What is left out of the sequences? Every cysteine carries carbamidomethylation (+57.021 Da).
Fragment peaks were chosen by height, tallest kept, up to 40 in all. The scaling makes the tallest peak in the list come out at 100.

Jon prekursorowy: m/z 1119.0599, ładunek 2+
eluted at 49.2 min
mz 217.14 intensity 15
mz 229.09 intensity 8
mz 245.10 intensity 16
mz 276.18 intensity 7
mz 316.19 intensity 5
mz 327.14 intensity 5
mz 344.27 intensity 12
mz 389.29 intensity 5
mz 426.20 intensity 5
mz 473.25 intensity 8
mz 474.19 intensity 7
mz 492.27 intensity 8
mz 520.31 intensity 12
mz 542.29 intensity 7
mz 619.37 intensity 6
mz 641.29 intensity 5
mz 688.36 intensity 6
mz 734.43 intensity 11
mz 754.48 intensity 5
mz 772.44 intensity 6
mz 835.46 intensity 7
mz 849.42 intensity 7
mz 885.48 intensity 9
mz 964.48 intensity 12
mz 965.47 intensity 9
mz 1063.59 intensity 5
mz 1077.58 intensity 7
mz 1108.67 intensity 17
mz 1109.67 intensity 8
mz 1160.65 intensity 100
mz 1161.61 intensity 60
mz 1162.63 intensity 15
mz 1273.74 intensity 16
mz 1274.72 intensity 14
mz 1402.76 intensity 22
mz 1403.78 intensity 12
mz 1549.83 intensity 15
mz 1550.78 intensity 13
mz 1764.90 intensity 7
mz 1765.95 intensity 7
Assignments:
ion	m/z
y2 +EK	276.18
y3 +I	389.29
y4 +M	520.31
y5 +V	619.37
y6 +D	734.43
y7 +D	849.42
y9 +TI	1063.59
y10 +P	1160.65
y11 +I	1273.74
y12 +E	1402.76
y13 +F	1549.83
y15 +SQ	1764.90
b2 +MI	245.10
b3 +V	344.27
b4 +E	473.25
b6 +SQ	688.36
b7 +F	835.46
b8 +E	964.48
b9 +I	1077.58
b3-NH3	327.14
b5-H2O	542.29
a2	217.14
a3	316.19
b8+i	965.47
y10+i	1161.61
y11+i	1274.72
y12+i	1403.78
y13+i	1550.78
y15+i	1765.95
Ranked matches:
  MIVESQFEIPTIDDVMIEK 0.99
Backbone bonds with an ion: 14 of 18

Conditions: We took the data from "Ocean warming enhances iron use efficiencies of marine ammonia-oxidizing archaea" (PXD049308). The sample analysed here came from Nitrosopumilus maritimus SCM1. Experimental condition: strain: SCM1; material: whole cells; medium: trace metal clean medium with 1 mM ammonia. Digestion: trypsin. The data come from Orbitrap Fusion. MS2 resolution: low (0.5 m/z tolerance).